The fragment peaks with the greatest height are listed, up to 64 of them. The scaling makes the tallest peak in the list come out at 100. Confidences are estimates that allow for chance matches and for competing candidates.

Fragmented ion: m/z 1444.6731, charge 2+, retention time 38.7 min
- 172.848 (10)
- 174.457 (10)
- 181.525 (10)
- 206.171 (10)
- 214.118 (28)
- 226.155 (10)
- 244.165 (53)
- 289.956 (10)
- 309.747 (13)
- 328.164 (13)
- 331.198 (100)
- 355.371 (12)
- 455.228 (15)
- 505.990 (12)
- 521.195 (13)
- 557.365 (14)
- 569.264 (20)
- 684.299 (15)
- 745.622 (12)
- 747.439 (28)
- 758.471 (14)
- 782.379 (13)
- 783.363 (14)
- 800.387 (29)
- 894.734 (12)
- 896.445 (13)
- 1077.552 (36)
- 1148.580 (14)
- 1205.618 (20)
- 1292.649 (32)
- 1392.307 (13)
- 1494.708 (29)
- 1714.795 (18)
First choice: NVNSGTGAVLM[Oxidation]NGYSDSGASQDW[Trp->Kynurenin]LISPK, 40%
Fragment annotation:
mz,ion
214.118,b(2)
226.155,y(2)-H2O
244.165,y(2)
328.164,b(3)
331.198,y(3)
521.195,internal-SQDW[Trp->Kynurenin]
557.365,y(5)
684.299,b(8)-NH3
747.439,y(6)
782.379,b(9)-H2O
783.363,b(9)-NH3
800.387,b(9)
896.445,b(10)-NH3
1077.552,y(9)
1205.618,y(11)
1292.649,y(12)
1494.708,y(14)
1714.795,y(16)

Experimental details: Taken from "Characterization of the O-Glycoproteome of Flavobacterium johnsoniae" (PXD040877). The sample originates from Flavobacterium johnsoniae UW101. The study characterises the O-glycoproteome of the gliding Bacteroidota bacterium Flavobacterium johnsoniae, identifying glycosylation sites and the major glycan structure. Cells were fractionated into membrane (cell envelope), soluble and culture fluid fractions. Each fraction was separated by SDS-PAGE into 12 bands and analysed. Conditions of this sample: strain: UW101; extract: SDS-PAGE gel bands, trypsin digest. Protease used: trypsin. Spectra from Orbitrap Fusion Lumos.